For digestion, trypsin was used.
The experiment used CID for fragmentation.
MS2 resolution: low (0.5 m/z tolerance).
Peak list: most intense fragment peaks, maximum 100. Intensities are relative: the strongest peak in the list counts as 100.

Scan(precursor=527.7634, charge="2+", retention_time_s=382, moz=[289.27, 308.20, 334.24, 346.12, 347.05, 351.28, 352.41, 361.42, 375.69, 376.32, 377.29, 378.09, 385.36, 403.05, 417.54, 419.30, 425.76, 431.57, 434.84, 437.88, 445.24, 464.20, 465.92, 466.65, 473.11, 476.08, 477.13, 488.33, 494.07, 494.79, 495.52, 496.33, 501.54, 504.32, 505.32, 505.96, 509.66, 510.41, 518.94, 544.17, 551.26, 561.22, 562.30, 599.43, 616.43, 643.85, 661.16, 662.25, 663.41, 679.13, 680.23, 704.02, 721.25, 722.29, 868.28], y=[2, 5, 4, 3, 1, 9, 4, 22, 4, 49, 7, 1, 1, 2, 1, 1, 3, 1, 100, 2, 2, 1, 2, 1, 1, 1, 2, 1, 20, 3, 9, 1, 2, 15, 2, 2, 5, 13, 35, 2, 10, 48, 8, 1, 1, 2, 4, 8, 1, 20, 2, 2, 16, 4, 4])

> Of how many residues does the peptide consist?
7 residues in total.

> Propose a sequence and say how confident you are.
GEFC[+57.0215]GQK[+229.1629]
Confidence: confident, 99%

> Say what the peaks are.
b3 = 334.24, y4++ = 361.42, y1 = 376.32, y1 iso1 = 377.29, y5++ = 434.84, b4 = 494.07, y2 = 504.32, y2 iso1 = 505.32, parent-H2O++ = 518.94, y3-NH3 = 544.17, b5 = 551.26, y3 = 561.22, y3 iso1 = 562.30, b6-H2O = 661.16, b6-NH3 = 662.25, b6-NH3 iso1 = 663.41, b6 = 679.13, b6 iso1 = 680.23, y4 = 721.25, y4 iso1 = 722.29, y5 = 868.28

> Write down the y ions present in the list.
y1, y2, y3, y4 and y5.

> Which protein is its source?
Choline transporter-like protein 2 (SLC44A2, Q8IWA5), residues 71 to 77.